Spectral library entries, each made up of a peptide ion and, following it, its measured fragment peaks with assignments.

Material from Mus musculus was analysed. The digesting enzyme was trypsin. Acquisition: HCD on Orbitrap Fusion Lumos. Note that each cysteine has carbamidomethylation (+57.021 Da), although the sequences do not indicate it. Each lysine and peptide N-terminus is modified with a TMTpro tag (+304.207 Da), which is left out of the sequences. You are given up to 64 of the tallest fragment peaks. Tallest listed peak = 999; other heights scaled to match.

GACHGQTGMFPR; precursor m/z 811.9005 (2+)
[101.8929, 50] [108.5295, 54] [110.0713, 51][imm(H)] [114.2688, 62]
[115.1359, 48] [120.0307, 56] [120.0807, 62][imm(F)] [140.0822, 78]
[143.7068, 69] [146.5302, 66] [175.1190, 149][y1] [178.2614, 999]
[185.2617, 79] [204.5026, 73] [210.0258, 153] [230.1706, 165]
[232.1775, 92] [255.1460, 238][y2-NH3] [262.3233, 96] [264.5237, 89]
[272.1723, 184][y2] [305.2142, 108][intact tag] [321.3550, 77] [362.2359, 148][b1]
[394.1968, 99] [395.3151, 83] [433.2734, 105][b2] [436.7524, 75]
[456.9325, 78] [458.2266, 116][b6²⁺] [462.8852, 81] [515.0635, 87]
[528.2557, 161][b8-H2O²⁺] [537.2604, 298][b8²⁺] [593.3064, 96][b3] [602.7811, 120][b9²⁺]
[602.9198, 265] [644.0170, 86] [893.4321, 250][y8] [1030.4889, 160][y9]
[1190.5173, 156][y10] [1261.5527, 108][y11] [1344.1560, 90] [1393.6285, 139]
[1448.6405, 194] [1462.6512, 444] [1464.6523, 354] [1465.6587, 955]
[1468.6647, 470] [1548.1659, 108] [1612.1853, 118]
Probability correct: 99%

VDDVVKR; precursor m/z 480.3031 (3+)
[105.0661, 151] [157.0974, 195] [175.1192, 398][y1] [181.0611, 111]
[185.0923, 223] [199.0718, 92] [216.0982, 576] [230.1706, 272]
[295.1854, 146] [305.2149, 452][intact tag] [362.2365, 178] [388.2885, 503]
[403.2832, 779][y4²⁺] [433.2741, 182] [433.3102, 90] [451.3208, 739]
[460.7971, 362][y5²⁺] [461.3046, 956] [478.3315, 150] [504.3107, 134]
[519.3107, 246][b2] [546.3945, 150] [556.3712, 166] [564.4050, 230]
[566.3481, 401] [589.3641, 999] [590.3990, 127][y2-NH3] [591.3440, 91]
[605.3685, 90] [612.9148, 95] [632.8826, 92] [633.8795, 198]
[634.3367, 687][b3] [639.8821, 369] [641.3885, 445] [641.8896, 729]
[642.8910, 828] [649.4368, 118] [650.4444, 130] [651.4409, 140]
[660.4395, 93] [679.4327, 218] [688.4332, 273] [733.4078, 195][b4]
[757.4541, 183] [764.4638, 83] [765.4724, 93] [766.4689, 98]
[775.4642, 217] [777.4078, 132] [832.4755, 89][b5] [1035.6144, 88][y6]
[1107.6274, 83] [1109.6205, 104] [1111.6331, 107] [1112.6323, 143]
[1118.6213, 240] [1120.6211, 150] [1122.6421, 94] [1124.6434, 281]
[1126.6483, 394] [1128.6599, 317] [1130.6544, 467] [1154.6464, 83]
Probability correct: 99%

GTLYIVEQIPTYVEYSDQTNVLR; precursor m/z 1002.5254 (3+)
[124.5468, 47] [136.0757, 182][imm(Y)] [158.9638, 114] [166.4161, 58]
[175.1188, 113][y1] [177.6673, 54] [178.2576, 999] [178.2672, 222]
[181.0972, 105] [194.8264, 53] [229.1192, 103][VE internal] [230.1699, 97]
[238.0965, 60] [258.1087, 91][EQ internal] [264.0301, 70] [319.4547, 72]
[351.0119, 72] [426.7614, 185] [456.4418, 92] [464.4348, 77]
[522.3572, 165] [523.9564, 76] [576.3677, 326][b3] [595.0051, 91]
[711.4324, 85][a4] [730.4211, 205][y6] [739.4321, 719][b4] [765.4214, 97]
[852.5152, 556][b5] [932.4749, 98][y8] [951.5833, 216][b6] [1021.6146, 74]
[1080.6304, 105][b7] [1095.5380, 116][y9] [1208.6841, 93][b8] [1224.5958, 140][y10]
[1323.6639, 155][y11] [1684.8218, 213][y14]
Probability correct: 90%